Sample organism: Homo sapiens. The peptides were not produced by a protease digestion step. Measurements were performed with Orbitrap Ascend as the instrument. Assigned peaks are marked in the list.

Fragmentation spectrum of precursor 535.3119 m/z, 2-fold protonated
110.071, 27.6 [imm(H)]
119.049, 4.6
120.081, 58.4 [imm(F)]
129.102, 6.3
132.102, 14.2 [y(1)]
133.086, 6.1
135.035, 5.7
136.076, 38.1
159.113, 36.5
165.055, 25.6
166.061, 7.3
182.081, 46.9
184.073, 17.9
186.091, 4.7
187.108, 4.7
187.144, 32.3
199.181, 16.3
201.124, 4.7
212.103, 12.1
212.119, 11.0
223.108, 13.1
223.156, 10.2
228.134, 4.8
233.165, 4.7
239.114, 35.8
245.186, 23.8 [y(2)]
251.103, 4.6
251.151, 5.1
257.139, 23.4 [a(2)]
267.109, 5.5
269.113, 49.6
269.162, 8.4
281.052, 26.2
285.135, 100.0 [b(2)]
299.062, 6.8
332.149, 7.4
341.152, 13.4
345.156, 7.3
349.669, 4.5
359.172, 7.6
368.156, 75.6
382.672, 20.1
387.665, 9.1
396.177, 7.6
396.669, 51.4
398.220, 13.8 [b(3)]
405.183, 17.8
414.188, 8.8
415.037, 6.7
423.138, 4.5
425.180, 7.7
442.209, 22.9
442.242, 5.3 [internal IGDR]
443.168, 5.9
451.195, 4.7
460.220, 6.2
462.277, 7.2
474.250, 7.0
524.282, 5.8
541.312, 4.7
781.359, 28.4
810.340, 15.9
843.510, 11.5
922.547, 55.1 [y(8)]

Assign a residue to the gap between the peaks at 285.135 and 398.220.
Observed difference: 113.085. Matching residue: leucine or isoleucine (L/I). Residue mass: 113.084.

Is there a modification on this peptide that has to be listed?
No modification to report.

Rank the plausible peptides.
1) FHIGDRVLI, 85%
2) something unlisted, 15%

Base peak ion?
Ion b(2) is the peak at m/z 285.135: the first 2 residues (FH), charge 1+.

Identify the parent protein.
Centrosome-associated protein 350 (CEP350, Q5VT06), residues 2497 to 2505.

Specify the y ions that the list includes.
y1, y2 and y8.

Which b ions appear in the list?
b2 and b3.